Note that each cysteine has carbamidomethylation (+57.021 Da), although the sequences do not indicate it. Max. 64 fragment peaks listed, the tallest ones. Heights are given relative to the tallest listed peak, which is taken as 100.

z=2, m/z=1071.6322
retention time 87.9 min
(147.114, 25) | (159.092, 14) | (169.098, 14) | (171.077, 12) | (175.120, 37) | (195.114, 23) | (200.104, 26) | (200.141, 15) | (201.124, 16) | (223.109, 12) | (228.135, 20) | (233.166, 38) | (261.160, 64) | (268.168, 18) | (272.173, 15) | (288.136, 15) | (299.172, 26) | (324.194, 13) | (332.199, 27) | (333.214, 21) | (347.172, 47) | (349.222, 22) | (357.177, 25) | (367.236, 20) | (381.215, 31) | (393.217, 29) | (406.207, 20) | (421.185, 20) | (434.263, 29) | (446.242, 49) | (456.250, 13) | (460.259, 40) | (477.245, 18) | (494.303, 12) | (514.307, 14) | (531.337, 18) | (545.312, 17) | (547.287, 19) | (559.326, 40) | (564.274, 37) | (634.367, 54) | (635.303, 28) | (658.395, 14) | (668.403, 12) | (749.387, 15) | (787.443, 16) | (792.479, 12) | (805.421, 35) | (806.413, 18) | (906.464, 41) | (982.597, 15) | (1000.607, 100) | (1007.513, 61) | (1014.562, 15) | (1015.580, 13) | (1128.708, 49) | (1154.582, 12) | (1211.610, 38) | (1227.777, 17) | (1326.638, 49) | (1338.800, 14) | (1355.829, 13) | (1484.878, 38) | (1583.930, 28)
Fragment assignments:
* 147.114 = y1 +K
* 333.214 = y3 +SV
* 434.263 = y4 +T
* 1000.607 = y10
* 1128.708 = y11 +K
* 1227.777 = y12 +V
* 1355.829 = y13 +Q
* 1484.878 = y14 +E
* 1583.930 = y15 +V
* 792.479 = y15^2
* 261.160 = b2 +IF
* 332.199 = b3 +A
* 460.259 = b4 +Q
* 559.326 = b5 +V
* 658.395 = b6 +V
* 787.443 = b7 +E
* 1014.562 = b9 +QV
* 982.597 = y10-H2O
* 1338.800 = y13-NH3
* 233.166 = a2
* 268.168 = PAV internal
* 299.172 = AQV internal
* 347.172 = FAQ internal
* 357.177 = VEQ internal
* 367.236 = PAVV internal
* 446.242 = FAQV internal
* 456.250 = QVVE internal
Sequence: IFAQVVEQVKPAVVSITSVK
ID confidence: very high
Modifications: none | Chemical formula: C99H168N24O28 | Monoisotopic mass: 2141.2460 Da | Intensity explained: 48% | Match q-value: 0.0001 | Observed mass: 2141.250 Da

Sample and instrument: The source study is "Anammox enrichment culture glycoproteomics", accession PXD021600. Species in the dataset: Candidatus Kuenenia stuttgartensis and Candidatus Brocadia sapporoensis. The study characterises the surface-layer protein glycosylation of anammox bacteria, mainly Ca. Kuenenia stuttgartiensis, using a new untargeted glycoproteomics approach that bins glycan masses from high-resolution shotgun proteomics data. Enrichment culture biomass and a gel-isolated putative surface-layer protein of Ca. Brocadia sapporoensis were analysed. Recorded for this sample: material: enrichment culture biomass. For digestion, trypsin was used. Instrument: Q Exactive; fragmentation: HCD.